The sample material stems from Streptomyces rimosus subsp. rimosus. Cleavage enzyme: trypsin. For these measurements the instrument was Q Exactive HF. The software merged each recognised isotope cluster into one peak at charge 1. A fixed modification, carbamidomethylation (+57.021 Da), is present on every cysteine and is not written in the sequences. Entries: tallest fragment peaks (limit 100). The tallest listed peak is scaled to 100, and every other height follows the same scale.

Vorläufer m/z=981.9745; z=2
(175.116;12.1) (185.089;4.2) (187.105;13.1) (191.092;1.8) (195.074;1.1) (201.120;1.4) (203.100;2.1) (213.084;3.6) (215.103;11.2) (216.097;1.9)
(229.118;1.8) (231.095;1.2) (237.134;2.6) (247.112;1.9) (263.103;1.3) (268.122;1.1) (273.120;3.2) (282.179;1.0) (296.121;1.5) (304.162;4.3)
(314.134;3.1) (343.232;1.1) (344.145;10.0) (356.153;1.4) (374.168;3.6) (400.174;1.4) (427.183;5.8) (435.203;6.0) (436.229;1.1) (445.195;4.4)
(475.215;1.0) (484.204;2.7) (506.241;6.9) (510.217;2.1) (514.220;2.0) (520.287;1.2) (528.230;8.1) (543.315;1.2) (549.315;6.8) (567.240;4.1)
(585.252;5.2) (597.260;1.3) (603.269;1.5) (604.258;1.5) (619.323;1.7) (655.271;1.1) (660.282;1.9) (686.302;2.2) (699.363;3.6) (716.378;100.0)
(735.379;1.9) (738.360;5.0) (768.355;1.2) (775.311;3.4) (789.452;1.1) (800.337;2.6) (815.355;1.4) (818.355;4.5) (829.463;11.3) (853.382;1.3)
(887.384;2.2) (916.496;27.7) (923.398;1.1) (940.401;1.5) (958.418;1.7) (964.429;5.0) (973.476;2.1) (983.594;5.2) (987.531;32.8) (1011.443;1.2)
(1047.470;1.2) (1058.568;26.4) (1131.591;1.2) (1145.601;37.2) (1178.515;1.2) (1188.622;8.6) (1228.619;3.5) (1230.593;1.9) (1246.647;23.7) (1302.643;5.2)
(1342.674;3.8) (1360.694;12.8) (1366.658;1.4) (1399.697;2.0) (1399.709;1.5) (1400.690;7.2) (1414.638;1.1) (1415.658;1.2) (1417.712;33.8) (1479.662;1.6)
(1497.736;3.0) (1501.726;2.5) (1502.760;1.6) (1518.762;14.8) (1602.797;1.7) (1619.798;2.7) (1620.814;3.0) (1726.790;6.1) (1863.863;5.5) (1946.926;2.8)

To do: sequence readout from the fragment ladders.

The precursor's neutral mass is 1961.934 Da, given m/z 981.9745 and charge 2+.

The y ions, taken from the C-terminus, build up from water plus a proton (19.018):
y2 304.162: +285.144 = a gap, perhaps E + R, or V + W
y3 435.203: +131.041 = M
y4 506.241: +71.038 = A
y5 619.323: +113.082 = L/I
y6 716.378: +97.055 = P
y7 829.463: +113.085 = L/I
y8 916.496: +87.033 = S
y9 987.531: +71.035 = A
y10 1058.568: +71.037 = A
y11 1145.601: +87.033 = S
y12 1246.647: +101.046 = T
y13 1360.694: +114.047 = N
y14 1417.712: +57.018 = G
y15 1518.762: +101.050 = T
y16 1619.798: +101.036 = T
Going from the last y ion to the whole peptide (MH+): 343.14 = unidentified residues

b-ion series, N-terminus onward, starting at 1.007 (a proton):
b2 215.103: +214.096 = a gap, perhaps D + V
b3 344.145: +129.042 = E
b4 445.195: +101.050 = T
b6 603.269: +158.074 = a gap, perhaps A + S, or G + T
b8 818.355: +215.086 = a gap, perhaps N + T, or Q + S
b ion 1047.470: +229.115 = a gap, perhaps Q + T

Sequence with mass gaps: (214.096 Da)ETTGNTSAASLPLAM(285.144 Da). Leu and Ile weigh the same, so both are written L.

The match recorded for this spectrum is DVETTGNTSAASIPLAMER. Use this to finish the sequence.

214.096 = DV (calculated 214.095)
285.144 = ER (calculated 285.144)
The whole peptide comes to 1961.936 Da, against 1961.934 measured.

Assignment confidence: confident
Identified fragments: 215.103 [b2], 216.097 [int. NT], 229.118 [int. VE], 273.120 [int. TGN], 304.162 [y2], 344.145 [b3], 374.168 [int. TTGN], 427.183 [b4-H2O], 435.203 [y3], 445.195 [b4], 506.241 [y4], 528.230 [b5-H2O], 585.252 [b6-H2O], 603.269 [b6], 619.323 [y5], 716.378 [y6], 800.337 [b8-H2O], 818.355 [b8], 829.463 [y7], 887.384 [b9-H2O], 916.496 [y8], 958.418 [b10-H2O], 987.531 [y9], 1047.470 [b11], 1058.568 [y10], 1145.601 [y11], 1246.647 [y12], 1342.674 [y13-H2O], 1360.694 [y13], 1399.697 [y14-H2O], 1400.690 [y14-NH3], 1417.712 [y14], 1501.726 [y15-NH3], 1518.762 [y15], 1602.797 [y16-NH3], 1619.798 [y16], 1620.814 [y16+i]